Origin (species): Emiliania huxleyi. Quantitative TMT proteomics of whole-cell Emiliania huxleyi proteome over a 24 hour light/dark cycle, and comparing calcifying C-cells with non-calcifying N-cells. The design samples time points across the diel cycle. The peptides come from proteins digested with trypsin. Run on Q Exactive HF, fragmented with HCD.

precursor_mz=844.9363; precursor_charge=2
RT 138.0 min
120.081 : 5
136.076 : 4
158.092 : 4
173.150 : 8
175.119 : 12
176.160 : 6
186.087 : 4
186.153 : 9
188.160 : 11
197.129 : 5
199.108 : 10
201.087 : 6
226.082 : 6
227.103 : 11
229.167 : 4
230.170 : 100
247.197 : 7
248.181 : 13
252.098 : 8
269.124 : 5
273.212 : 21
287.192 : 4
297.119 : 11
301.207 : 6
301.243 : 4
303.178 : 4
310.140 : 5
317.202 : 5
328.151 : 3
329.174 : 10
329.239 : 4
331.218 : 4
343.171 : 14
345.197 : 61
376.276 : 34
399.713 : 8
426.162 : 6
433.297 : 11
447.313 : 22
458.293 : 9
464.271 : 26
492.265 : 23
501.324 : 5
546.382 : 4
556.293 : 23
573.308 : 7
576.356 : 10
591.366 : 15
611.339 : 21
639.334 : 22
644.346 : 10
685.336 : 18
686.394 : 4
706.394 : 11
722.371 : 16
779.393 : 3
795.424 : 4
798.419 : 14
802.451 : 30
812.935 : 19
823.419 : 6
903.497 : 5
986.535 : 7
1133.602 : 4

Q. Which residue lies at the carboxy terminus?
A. K (lysine).

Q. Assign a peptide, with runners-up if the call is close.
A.
1. (+229.16)-DFFM(+15.99)TPEEAK(+229.16) [firm, 99%]

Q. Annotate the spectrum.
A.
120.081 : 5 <imm. F>
136.076 : 4 <?>
158.092 : 4 <?>
173.150 : 8 <?>
175.119 : 12 <?>
176.160 : 6 <?>
186.087 : 4 <?>
186.153 : 9 <?>
188.160 : 11 <?>
197.129 : 5 <?>
199.108 : 10 <?>
201.087 : 6 <?>
226.082 : 6 <?>
227.103 : 11 <?>
229.167 : 4 <?>
230.170 : 100 <tag ion>
247.197 : 7 <?>
248.181 : 13 <?>
252.098 : 8 <?>
269.124 : 5 <?>
273.212 : 21 <?>
287.192 : 4 <?>
297.119 : 11 <?>
301.207 : 6 <?>
301.243 : 4 <?>
303.178 : 4 <?>
310.140 : 5 <TPE-H2O internal>
317.202 : 5 <a_1>
328.151 : 3 <TPE internal>
329.174 : 10 <?>
329.239 : 4 <?>
331.218 : 4 <?>
343.171 : 14 <?>
345.197 : 61 <b_1>
376.276 : 34 <y_1>
399.713 : 8 <?>
426.162 : 6 <?>
433.297 : 11 <?>
447.313 : 22 <y_2>
458.293 : 9 <?>
464.271 : 26 <a_2>
492.265 : 23 <b_2>
501.324 : 5 <?>
546.382 : 4 <?>
556.293 : 23 <?>
573.308 : 7 <?>
576.356 : 10 <y_3>
591.366 : 15 <?>
611.339 : 21 <a_3>
639.334 : 22 <b_3>
644.346 : 10 <?>
685.336 : 18 <?>
686.394 : 4 <?>
706.394 : 11 <?>
722.371 : 16 <b_4-CH4SO>
779.393 : 3 <?>
795.424 : 4 <?>
798.419 : 14 <?>
802.451 : 30 <y_5>
812.935 : 19 <p-CH4SO++>
823.419 : 6 <b_5-CH4SO>
903.497 : 5 <y_6>
986.535 : 7 <y_7-CH4SO>
1133.602 : 4 <y_8-CH4SO>

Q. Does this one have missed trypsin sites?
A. No missed cleavages.

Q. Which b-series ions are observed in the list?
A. b1, b2 and b3.

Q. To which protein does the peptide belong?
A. ATP-dependent Clp protease proteolytic subunit (EMIHUDRAFT_465547, R1DCS9), residues 273 to 282 (other genes whose proteins hold it: 1).